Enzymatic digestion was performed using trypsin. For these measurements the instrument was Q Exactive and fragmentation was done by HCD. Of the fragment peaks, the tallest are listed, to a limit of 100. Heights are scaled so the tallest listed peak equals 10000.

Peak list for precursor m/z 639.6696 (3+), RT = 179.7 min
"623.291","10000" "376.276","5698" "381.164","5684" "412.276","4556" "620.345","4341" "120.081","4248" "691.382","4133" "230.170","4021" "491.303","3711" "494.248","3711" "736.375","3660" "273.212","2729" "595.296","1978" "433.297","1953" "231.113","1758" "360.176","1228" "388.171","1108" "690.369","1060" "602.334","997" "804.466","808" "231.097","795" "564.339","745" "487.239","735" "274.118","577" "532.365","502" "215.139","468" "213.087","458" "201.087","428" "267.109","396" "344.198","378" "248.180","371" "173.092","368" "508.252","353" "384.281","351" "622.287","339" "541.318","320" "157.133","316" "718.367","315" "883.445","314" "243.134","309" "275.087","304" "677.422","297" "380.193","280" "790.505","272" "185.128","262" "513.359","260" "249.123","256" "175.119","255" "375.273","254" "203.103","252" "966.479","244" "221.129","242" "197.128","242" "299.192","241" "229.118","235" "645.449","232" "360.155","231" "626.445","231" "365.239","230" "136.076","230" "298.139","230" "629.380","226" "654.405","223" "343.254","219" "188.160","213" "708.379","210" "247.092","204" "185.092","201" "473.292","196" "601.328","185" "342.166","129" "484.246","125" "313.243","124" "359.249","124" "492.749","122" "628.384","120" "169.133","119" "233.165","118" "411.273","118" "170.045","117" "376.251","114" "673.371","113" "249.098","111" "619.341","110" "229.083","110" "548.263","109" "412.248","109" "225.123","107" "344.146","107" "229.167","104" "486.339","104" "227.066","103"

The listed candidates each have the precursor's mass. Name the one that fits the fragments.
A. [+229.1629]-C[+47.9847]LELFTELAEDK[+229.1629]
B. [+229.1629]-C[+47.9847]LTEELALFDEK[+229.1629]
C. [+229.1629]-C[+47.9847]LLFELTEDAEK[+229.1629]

The answer is A, [+229.1629]-C[+47.9847]LELFTELAEDK[+229.1629]. Number of matched b and y ions: 10 for A, 6 for B and 5 for C.

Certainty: 90%
Peak annotations: 376.276 is y1, 491.303 is y2, 620.345 is y3, 691.382 is y4, 804.466 is y5, 381.164 is b1, 494.248 is b2, 623.291 is b3, 736.375 is b4, 883.445 is b5, 359.249 is y1-NH3, 473.292 is y2-H2O, 602.334 is y3-H2O, 673.371 is y4-H2O, 718.367 is b4-H2O, 966.479 is b6-H2O, 595.296 is a3, 708.379 is a4, 157.133 is internal-LA-CO, 173.092 is internal-AE-CO, 185.128 is internal-LA, 201.087 is internal-AE, 203.103 is internal-TE-CO, 213.087 is internal-TE-H2O, 215.139 is internal-LE-CO, 221.129 is internal-FT-CO, 225.123 is internal-LE-H2O, 231.097 is internal-TE, 231.113 is internal-FT-H2O, 243.134 is internal-LE, 249.123 is internal-FT, 120.081 is imm(F), 230.170 is cleaved tag